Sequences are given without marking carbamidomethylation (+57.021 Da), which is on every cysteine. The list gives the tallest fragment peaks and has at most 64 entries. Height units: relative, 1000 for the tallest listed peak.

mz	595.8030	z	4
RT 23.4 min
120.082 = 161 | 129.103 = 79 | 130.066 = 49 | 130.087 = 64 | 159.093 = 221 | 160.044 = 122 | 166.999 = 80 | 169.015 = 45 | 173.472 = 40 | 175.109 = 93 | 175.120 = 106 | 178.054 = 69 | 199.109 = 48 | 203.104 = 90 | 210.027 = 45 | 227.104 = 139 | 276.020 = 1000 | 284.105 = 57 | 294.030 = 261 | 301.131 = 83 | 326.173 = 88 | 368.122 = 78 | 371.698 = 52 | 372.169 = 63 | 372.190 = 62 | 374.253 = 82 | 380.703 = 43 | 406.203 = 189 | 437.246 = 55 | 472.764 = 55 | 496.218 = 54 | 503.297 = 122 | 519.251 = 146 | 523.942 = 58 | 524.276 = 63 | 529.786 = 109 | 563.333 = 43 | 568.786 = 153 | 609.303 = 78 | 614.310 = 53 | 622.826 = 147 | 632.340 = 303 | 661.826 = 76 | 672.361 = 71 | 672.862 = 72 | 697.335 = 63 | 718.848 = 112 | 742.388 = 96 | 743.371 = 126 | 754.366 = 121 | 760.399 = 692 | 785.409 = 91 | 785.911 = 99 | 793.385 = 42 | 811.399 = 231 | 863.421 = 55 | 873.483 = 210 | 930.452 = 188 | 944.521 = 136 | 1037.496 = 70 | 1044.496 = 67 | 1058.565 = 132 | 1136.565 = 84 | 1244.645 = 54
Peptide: TTLKHDDPEVWNAIQEEAKR
Conf.: near certain
Modifications: none
Mass error: +0.4 ppm
Explained intensity: 71%
Bond coverage: 12 of 19
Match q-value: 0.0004
From protein: Serine hydroxymethyltransferase (glyA, A0A2C9CE24)
Residues: 2-21
Species: Kuenenia stuttgartiensis
Measured neutral mass: 2379.183 Da
Residues the ladder does not order: L3-D7, P8-E9, A18-K19
Ions assigned: 159.093 immonium W, 175.109 a2, 175.120 y1, 199.109 internal-PE-CO, 203.104 b2, 227.104 internal-PE, 301.131 internal-WN, 326.173 internal-PEV, 368.122 internal-HDD, 371.698 y6-H2O++, 372.169 internal-WNA, 372.190 y6-NH3++, 374.253 y3, 380.703 y6++, 406.203 b7++, 437.246 y7++, 472.764 y8++, 496.218 internal-KHDD, 503.297 y4, 519.251 b9++, 523.942 y13+++, 524.276 y13+++ M+1, 529.786 y9++, 563.333 b5-H2O, 568.786 b10++, 614.310 y10-NH3++, 622.826 y10++, 632.340 y5, 661.826 b11++, 672.361 y11++, 672.862 y11++ M+1, 697.335 internal-PEVWNA, 718.848 b12++, 742.388 y6-H2O, 743.371 y6-NH3, 754.366 b13++, 760.399 y6, 785.409 y13++, 785.911 y13++ M+1, 793.385 b7-H2O, 811.399 b7, 873.483 y7, 930.452 b16-H2O++, 944.521 y8, 1037.496 b9, 1058.565 y9, 1136.565 b10, 1244.645 y10

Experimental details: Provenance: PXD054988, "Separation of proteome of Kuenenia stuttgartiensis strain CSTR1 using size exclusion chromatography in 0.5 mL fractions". The sample was taken from Candidatus Kuenenia stuttgartensis. Recorded for this sample: run type: fraction series; strain: CSTR1; material: cell extract; extract: size exclusion fraction F18 (0.5 mL); fraction: F18. Digestion: trypsin. These are HCD spectra acquired on Orbitrap Fusion.